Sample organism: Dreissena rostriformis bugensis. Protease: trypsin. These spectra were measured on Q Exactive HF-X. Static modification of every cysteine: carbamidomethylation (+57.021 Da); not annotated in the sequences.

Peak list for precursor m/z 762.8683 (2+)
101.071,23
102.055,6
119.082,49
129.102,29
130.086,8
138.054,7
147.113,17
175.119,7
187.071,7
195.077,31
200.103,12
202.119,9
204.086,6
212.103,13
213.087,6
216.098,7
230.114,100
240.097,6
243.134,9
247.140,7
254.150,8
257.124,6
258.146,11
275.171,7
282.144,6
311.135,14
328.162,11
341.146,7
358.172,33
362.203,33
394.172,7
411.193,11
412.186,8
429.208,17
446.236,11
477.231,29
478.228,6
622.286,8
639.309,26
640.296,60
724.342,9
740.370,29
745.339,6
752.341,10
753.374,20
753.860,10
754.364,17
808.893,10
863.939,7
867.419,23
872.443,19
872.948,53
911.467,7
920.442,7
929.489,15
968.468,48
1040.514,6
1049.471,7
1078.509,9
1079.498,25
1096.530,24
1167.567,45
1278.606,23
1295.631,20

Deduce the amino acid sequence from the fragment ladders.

The precursor, m/z 762.8683 with charge state 2+, has neutral mass 1523.722 Da.

y ions in order from the C-terminus, measured from water plus a proton (19.018):
y1 147.113: +128.095 = K
y2 275.171: +128.058 = Q
y3 362.203: +87.032 = S
y4 477.231: +115.028 = D
y5 640.296: +163.065 = Y
y6 753.374: +113.078 = L/I
y7 867.419: +114.045 = N
y8 968.468: +101.049 = T
y9 1096.530: +128.062 = Q
y10 1167.567: +71.037 = A
y11 1295.631: +128.064 = Q
Whole peptide (MH+) minus the last y ion: 229.10 = tentatively Q + T, order unknown

b series | from N-terminus | start H+ (1.007):
b2 230.114: +229.107 = tentatively Q + T, order unknown
b3 358.172: +128.058 = Q
b4 429.208: +71.036 = A

Sequence with mass gaps: <gap 229.107>QAQTNLYDSQK. Leu and Ile weigh the same, so both are written L.

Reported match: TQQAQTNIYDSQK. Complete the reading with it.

TQ weighs 229.106, for the gap of 229.107.
Total: 1523.722 Da calculated, 1523.722 Da from the precursor.

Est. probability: 99%
Labelled peaks:
101.071: immonium Q
129.102: y1-H2O
130.086: y1-NH3
147.113: y1
200.103: internal QA
202.119: a2
212.103: b2-H2O
213.087: b2-NH3
216.098: internal TN
230.114: b2
257.124: internal QQ
258.146: y2-NH3
275.171: y2
328.162: internal QQA
341.146: b3-NH3
358.172: b3
362.203: y3
412.186: b4-NH3
429.208: b4
477.231: y4
622.286: y5-H2O
639.309: y11-H2O^2
640.296: y5
753.374: y6
753.860: prec-H2O^2
754.364: prec-H2O^2 13C
867.419: y7
968.468: y8
1078.509: y9-H2O
1079.498: y9-NH3
1096.530: y9
1167.567: y10
1278.606: y11-NH3
1295.631: y11